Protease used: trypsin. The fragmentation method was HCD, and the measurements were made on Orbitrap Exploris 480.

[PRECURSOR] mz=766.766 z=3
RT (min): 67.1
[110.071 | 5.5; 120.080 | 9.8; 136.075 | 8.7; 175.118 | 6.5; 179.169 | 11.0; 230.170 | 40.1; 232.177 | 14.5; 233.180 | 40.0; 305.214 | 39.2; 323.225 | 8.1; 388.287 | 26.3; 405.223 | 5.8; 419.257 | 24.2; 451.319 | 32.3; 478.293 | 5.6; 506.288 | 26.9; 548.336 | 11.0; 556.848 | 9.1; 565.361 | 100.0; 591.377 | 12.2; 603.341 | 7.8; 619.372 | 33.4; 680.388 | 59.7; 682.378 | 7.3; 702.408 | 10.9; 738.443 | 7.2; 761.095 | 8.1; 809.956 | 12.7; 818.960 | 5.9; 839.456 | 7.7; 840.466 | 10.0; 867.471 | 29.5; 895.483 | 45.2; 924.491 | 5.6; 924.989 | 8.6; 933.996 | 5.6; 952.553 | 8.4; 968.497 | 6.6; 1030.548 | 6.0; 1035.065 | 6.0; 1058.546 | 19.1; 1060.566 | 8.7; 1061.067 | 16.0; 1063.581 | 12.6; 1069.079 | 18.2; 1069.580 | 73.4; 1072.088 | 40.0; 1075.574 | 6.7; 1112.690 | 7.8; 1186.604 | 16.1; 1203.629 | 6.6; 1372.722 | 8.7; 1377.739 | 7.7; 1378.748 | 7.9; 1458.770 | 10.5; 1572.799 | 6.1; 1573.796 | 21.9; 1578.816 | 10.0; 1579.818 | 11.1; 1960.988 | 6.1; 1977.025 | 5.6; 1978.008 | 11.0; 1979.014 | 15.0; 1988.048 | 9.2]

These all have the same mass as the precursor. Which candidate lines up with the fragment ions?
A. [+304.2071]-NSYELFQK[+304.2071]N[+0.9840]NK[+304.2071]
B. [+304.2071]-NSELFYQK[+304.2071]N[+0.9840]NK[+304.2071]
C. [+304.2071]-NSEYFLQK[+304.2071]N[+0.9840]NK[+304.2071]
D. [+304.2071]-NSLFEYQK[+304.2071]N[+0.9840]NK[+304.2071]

The answer is D, [+304.2071]-NSLFEYQK[+304.2071]N[+0.9840]NK[+304.2071].

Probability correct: 99%
What each peak is:
451.32	y1
565.36	y2
680.39	y3
1112.69	y4
556.85	y4²⁺
702.41	y6²⁺
840.47	y8²⁺
419.26	b1
506.29	b2
619.37	b3
895.48	b5
1058.55	b6
1186.60	b7
809.96	b8²⁺
867.47	b9²⁺
924.49	b10²⁺
548.34	y2-NH3
478.29	a2
591.38	a3
1030.55	a6
761.10	precursor-NH3³⁺
839.46	int(YQK[+304.2071]N[+0.9840])
120.08	immonium F
136.08	immonium Y
305.21	whole tag
924.99	b10²⁺ 13C